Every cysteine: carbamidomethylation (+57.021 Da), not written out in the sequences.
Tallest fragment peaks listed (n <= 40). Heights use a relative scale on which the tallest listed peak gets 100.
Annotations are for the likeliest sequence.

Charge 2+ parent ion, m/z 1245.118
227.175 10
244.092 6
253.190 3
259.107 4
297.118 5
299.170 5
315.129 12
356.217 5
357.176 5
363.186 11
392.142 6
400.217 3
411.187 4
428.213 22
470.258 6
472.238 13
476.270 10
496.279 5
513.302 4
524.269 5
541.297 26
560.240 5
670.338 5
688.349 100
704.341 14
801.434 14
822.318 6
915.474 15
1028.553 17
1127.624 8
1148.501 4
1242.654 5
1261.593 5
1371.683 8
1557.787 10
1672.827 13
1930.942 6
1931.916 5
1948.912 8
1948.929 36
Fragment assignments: 688.349: y6+, 1948.929: y17+, 541.297: b5+, 428.213: internal IENA, 1028.553: y9+, 915.474: y8+, 801.434: y7+, 1672.827: y15+, 315.129: internal ENA, 363.186: y3+, 476.270: y4+, 1557.787: y14+, 227.175: b2+, 1371.683: y12+, 1127.624: y10+, 470.258: b4+, 1930.942: y17-H2O+, 392.142: internal P[Oxidation]YD, 244.092: internal EN, 297.118: internal ENA-H2O, 1931.916: y17-NH3+, 356.217: b3+, 1242.654: y11+, 357.176: internal IEN, 524.269: b5-NH3+, 670.338: y6-H2O+, 513.302: a5+
Top candidate: IIENAP[Oxidation]YDSVEDVLNIPDLSEK, probability 75%

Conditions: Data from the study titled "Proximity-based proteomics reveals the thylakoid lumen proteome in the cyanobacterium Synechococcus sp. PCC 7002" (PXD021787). Species listed for the study: Synechococcus sp. and Picosynechococcus sp. PCC 7002. Conditions of this sample: strain: PCC 7002; material: cells; medium: A+ medium, 37 °C, continuous light; treatment: biotin-phenol 2.5 mM 30 min then H2O2 10 mM 1 min (APEX2 labelling); extract: streptavidin enrichment of biotinylated proteins, on-bead trypsin digest. The proteins were cleaved with trypsin. MS used: Q Exactive HF-X. Processing: isotope clusters collapsed and converted to charge 1; other peaks left as measured.